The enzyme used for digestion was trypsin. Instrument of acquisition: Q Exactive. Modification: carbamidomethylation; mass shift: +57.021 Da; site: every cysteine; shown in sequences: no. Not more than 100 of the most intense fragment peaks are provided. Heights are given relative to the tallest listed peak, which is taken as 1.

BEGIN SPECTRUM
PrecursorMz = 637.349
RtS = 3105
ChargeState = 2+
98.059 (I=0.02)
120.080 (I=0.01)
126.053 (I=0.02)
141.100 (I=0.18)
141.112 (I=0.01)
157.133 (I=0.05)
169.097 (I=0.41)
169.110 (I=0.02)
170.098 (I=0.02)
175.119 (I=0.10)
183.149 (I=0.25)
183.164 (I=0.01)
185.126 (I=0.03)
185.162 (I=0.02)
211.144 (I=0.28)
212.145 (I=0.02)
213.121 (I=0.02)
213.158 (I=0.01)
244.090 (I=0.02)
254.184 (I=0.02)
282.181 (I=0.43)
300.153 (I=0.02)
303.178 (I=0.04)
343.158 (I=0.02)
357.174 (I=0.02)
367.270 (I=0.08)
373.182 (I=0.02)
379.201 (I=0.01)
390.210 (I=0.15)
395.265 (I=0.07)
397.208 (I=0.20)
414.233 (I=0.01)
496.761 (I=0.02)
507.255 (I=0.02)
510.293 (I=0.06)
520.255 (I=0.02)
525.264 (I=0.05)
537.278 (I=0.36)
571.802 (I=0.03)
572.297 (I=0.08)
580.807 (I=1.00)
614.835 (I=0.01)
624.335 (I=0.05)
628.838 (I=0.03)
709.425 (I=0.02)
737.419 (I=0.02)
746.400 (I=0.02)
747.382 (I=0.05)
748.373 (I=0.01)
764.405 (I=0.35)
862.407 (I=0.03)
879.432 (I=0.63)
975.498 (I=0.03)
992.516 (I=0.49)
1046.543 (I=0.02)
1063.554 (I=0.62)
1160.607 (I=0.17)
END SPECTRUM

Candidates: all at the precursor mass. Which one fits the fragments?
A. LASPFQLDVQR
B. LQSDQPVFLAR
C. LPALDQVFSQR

C, sequence LPALDQVFSQR.

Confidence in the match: 99%
Ions assigned: imm. F (120.080), internal PA-CO (141.100), internal AL-CO (157.133), internal PA (169.097), internal PA M+1 (170.098), y1 (175.119), a2 (183.149), internal AL (185.126), b2 (211.144), b2 M+1 (212.145), internal DQ (244.090), a3 (254.184), b3 (282.181), internal ALD (300.153), y2 (303.178), internal DQV (343.158), internal LDQ (357.174), a4 (367.270), y3-NH3 (373.182), y3 (390.210), b4 (395.265), internal PALD (397.208), y8^2 (496.761), b5 (510.293), y4-NH3 (520.255), internal PALDQ (525.264), y4 (537.278), y10-H2O^2 (571.802), y10-NH3^2 (572.297), y10^2 (580.807), internal PALDQV (624.335), parent-NH3^2 (628.838), a7 (709.425), b7 (737.419), y6-H2O (746.400), y6-NH3 (747.382), y6-NH3 M+1 (748.373), y6 (764.405), y7-NH3 (862.407), y7 (879.432), y8-NH3 (975.498), y8 (992.516), y9 (1063.554), y10 (1160.607)